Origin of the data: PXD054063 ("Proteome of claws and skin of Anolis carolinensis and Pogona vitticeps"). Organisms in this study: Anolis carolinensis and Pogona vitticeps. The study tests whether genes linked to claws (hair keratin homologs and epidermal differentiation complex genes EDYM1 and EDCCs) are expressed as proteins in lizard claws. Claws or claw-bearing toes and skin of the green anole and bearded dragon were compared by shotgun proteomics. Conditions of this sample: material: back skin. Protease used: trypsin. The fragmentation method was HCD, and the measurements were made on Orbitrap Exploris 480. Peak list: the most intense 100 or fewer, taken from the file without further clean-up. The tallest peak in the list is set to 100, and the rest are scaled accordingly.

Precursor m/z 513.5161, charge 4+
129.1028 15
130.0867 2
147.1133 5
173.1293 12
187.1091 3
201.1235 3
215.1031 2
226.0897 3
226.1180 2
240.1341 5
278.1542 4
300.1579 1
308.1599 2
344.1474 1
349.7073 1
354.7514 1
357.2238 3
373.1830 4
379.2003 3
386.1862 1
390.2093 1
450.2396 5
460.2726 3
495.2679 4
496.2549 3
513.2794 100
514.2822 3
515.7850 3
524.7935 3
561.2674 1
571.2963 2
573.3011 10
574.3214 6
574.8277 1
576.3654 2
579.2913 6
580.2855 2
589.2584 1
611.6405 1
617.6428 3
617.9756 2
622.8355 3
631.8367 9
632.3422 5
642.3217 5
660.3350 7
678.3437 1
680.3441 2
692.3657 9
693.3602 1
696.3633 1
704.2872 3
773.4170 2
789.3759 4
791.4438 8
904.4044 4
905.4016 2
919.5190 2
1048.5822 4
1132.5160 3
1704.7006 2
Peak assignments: 147.1133 -> y1, 278.1542 -> y2, 379.2003 -> y3, 450.2396 -> y4, 579.2913 -> y5, 692.3657 -> y6, 791.4438 -> y7, 919.5190 -> y8, 460.2726 -> y8^2, 1048.5822 -> y9, 524.7935 -> y9^2, 574.3214 -> y10^2, 631.8367 -> y11^2, 696.3633 -> y12^2, 617.6428 -> y16^3, 201.1235 -> b2, 357.2238 -> b3, 573.3011 -> b5, 660.3350 -> b6, 789.3759 -> b7, 904.4044 -> b8, 1132.5160 -> b10, 680.3441 -> b12^2, 129.1028 -> y1-H2O, 130.0867 -> y1-NH3, 561.2674 -> y5-H2O, 773.4170 -> y7-H2O, 515.7850 -> y9-H2O^2, 622.8355 -> y11-H2O^2, 642.3217 -> b6-H2O, 386.1862 -> b7-H2O^2, 173.1293 -> a2, 632.3422 -> a6, 187.1091 -> internal-DV-CO, 215.1031 -> internal-DV, 344.1474 -> internal-EDV, 373.1830 -> internal-RTD, 574.8277 -> y10^2 13C, 617.9756 -> y16^3 13C, 905.4016 -> b8 13C
Likeliest peptide: SIRTDSEDVEKVLEATMK (0.99)
PTMs: none
Explained intensity: 55%
Backbone bonds with an ion: 15 of 17
From protein: T-kininogen 1-like (LOC110088341, A0A6J0V005)
Order not fixed by the main ion series: S1-I2, T4-D5